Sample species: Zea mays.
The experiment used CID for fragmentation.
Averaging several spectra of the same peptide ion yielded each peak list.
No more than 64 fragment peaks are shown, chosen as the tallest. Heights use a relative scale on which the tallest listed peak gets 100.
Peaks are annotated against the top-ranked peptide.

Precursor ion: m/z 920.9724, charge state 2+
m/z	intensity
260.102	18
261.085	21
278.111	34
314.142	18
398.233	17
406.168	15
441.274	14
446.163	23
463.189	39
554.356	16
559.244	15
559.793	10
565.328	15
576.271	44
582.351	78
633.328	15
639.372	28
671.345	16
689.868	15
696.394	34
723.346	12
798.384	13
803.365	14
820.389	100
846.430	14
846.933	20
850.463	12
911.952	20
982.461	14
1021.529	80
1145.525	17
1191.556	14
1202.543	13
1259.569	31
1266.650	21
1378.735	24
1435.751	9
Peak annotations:
278.111	y2
406.168	y3
463.189	y4
576.271	y5
723.346	y6
820.389	y7
1145.525	y11
1202.543	y12
1259.569	y13
398.233	b4
582.351	b6
639.372	b7
696.394	b8
850.463	b10
1021.529	b12
1378.735	b15
1435.751	b16
260.102	y2-H2O
261.085	y2-NH3
446.163	y4-NH3
559.244	y5-NH3
803.365	y7-NH3
565.328	b6-NH3
554.356	a6
911.952	parent-H2O++
314.142	int GQQ
671.345	int PFLGQQ
Sequence: IGQVAIGGPGGNPFLGQQM
How sure: confident, 99%
Runners-up: n/a
Mods: none
Explained intensity: 83%
Order not shown by the fragments: I1-V4, A5-I6, P9-G10, G11-N12, Q18-M19